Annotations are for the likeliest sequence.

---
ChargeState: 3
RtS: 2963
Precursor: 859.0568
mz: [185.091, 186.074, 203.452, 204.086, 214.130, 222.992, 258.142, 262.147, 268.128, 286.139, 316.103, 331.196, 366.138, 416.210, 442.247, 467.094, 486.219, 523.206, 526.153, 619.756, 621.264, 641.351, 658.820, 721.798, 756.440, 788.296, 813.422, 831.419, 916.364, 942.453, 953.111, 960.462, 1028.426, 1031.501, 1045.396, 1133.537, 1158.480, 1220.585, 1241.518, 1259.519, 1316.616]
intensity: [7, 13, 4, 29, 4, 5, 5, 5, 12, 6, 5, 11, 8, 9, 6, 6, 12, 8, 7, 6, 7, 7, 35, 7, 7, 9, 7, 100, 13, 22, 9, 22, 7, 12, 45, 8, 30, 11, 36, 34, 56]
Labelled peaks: 185.09 = int PS | 258.14 = y2-H2O | 268.13 = int TPS-H2O | 286.14 = int TPS | 416.21 = y7^2+ | 486.22 = int PSTAE | 523.21 = b8^2+ | 621.26 = b10-H2O^2+ | 658.82 = y12^2+ | 788.30 = b6 | 813.42 = y7-H2O | 831.42 = y7 | 916.36 = b7 | 942.45 = y8-H2O | 960.46 = y8 | 1031.50 = y9 | 1045.40 = b8 | 1158.48 = b9 | 1241.52 = b10-H2O | 1259.52 = b10 | 1316.62 = y12
Assignment: MEFHDQQELTPSTAEPSDQKEK (probable, 90%)
Calculated mass: 2574.1544 Da
Precursor mass error: -2.3 ppm
Bonds covered: 8 of 21
Protein: Microtubule-associated protein 2 (MAP2, P11137)
Location: 159-180
Species: Homo sapiens
Precursor neutral mass: 2574.149 Da
Order not shown by the fragments: M1-Q6, P11-T13, P16-K22

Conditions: The sample derives from Homo sapiens. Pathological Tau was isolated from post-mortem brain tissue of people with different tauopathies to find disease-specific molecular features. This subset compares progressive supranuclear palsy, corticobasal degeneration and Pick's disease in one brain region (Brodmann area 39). Experimental condition: material: brain tissue, Brodmann area 39; extract: sarkosyl-insoluble fraction; clinical group: corticobasal degeneration. The proteins were cleaved with trypsin. The peptide ions were fragmented by HCD; the mass spectrometer was Q Exactive HF.